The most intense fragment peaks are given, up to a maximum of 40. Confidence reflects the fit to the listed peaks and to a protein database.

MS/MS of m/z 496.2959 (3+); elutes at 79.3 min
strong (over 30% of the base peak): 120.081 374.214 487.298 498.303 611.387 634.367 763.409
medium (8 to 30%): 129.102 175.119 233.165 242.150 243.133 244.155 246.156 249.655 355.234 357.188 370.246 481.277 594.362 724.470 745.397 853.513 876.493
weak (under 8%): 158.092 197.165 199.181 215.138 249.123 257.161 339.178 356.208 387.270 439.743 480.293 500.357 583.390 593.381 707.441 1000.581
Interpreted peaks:
m/z 120.081: b2-H2O++
m/z 158.092: y1-NH3+
m/z 175.119: y1+
m/z 215.138: LE-CO internal
m/z 242.150: QI internal
m/z 243.133: LE internal
m/z 244.155: y4++
m/z 246.156: y2+
m/z 249.655: b4++
m/z 257.161: b2+
m/z 355.234: IQL internal
m/z 357.188: y3-NH3+
m/z 370.246: b3+
m/z 374.214: y3+
m/z 480.293: b4-H2O+
m/z 481.277: b4-NH3+
m/z 487.298: y4+
m/z 498.303: b4+
m/z 583.390: a5+
m/z 593.381: b5-H2O+
m/z 594.362: b5-NH3+
m/z 611.387: b5+
m/z 634.367: y5+
m/z 707.441: b6-NH3+
m/z 724.470: b6+
m/z 745.397: y6-H2O+
m/z 763.409: y6+
m/z 853.513: b7+
m/z 876.493: y7+
m/z 1000.581: b8+
Candidates: {"KQIQLLEFIQAR": 0.99}
Modifications: none
Chemical formula: C68H115N19O18
Mass error: -0.6 ppm
Share of listed intensity explained: 92%
Bond coverage: 10 of 11
Protein's organism: Paracoccus denitrificans
Precursor neutral mass: 1485.866 Da
Residues whose order the peaks leave open: K1-Q2

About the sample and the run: Origin (species): Paracoccus denitrificans SD1. The study asks which enzymes let Paracoccus denitrificans grow on the PET monomer ethylene glycol. Label-free whole-cell proteomics compared cells grown on ethylene glycol with cells grown on glyoxylate, and also profiled laboratory-evolved strains grown on ethylene glycol. Cell pellets lysed in detergent with heat and sonication, reduced (TCEP), alkylated (iodoacetamide), SP3 cleanup and tryptic digest, C18 desalting; nanoLC C18 reversed-phase, Orbitrap, data-independent acquisition. Sample details: material: cells. Enzyme used for proteolysis: trypsin. Spectra were acquired by HCD fragmentation; the instrument was Orbitrap Exploris 480.